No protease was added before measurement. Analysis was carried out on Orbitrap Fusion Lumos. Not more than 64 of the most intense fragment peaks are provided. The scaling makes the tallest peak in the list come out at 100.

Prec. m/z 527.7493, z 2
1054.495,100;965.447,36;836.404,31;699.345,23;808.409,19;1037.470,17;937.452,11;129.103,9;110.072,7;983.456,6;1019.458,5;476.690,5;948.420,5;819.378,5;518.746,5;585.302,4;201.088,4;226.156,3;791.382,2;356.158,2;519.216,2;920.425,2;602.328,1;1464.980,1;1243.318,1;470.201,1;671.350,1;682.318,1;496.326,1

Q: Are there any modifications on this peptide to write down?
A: No modifications to list.

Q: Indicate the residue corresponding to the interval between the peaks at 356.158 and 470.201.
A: Measured gap 114.043 versus residue mass 114.043: a match to asparagine (N).

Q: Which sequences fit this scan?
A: REIGENHEA - high, 99%

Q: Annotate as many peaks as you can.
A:
110.072  immonium H
201.088  y2-18
356.158  y3
470.201  y4
518.746  p-18^2
585.302  b5
671.350  a6
682.318  b6-17
699.345  b6
808.409  a7
819.378  b7-17
836.404  b7
937.452  a8
948.420  b8-17
965.447  b8
1054.495  p

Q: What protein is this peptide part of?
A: Spatacsin (SPG11, Q96JI7), residues 2229 to 2237.

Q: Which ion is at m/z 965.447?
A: The identity of the m/z 965.447 peak is b8: the first 8 residues (REIGENHE), charge 1+.